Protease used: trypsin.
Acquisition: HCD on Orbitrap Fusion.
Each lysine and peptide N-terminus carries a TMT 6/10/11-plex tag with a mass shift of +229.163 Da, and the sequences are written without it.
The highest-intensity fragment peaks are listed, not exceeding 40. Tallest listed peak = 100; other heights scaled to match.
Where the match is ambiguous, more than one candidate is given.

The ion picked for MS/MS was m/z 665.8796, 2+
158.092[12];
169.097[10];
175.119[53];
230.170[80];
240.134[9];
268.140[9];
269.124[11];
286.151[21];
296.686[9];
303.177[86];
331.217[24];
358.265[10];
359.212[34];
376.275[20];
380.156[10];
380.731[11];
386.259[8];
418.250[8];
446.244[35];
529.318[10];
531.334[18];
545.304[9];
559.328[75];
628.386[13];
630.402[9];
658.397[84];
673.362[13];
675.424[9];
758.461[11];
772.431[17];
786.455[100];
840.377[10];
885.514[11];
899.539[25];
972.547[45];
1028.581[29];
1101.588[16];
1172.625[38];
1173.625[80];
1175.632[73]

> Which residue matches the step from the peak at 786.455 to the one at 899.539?
Observed 113.084, residue mass 113.084, matched to leucine or isoleucine (L/I).

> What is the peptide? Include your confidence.
ESLVQIEQR (almost certain)

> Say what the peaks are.
y1 = 175.12 | y2 = 303.18 | y4 = 545.30 | y5 = 673.36 | y6 = 772.43 | y7 = 885.51 | y8 = 972.55 | b1 = 359.21 | b2 = 446.24 | b3 = 559.33 | b4 = 658.40 | b5 = 786.46 | b6 = 899.54 | b7 = 1028.58 | y1-NH3 = 158.09 | y2-NH3 = 286.15 | a1 = 331.22 | a2 = 418.25 | a3 = 531.33 | a4 = 630.40 | a5 = 758.46 | cleaved tag = 230.17

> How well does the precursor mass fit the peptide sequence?
The calculated m/z is 665.8800, so the error is -0.7 ppm.

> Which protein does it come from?
Sodium channel protein para (para, P35500), residues 22 to 30.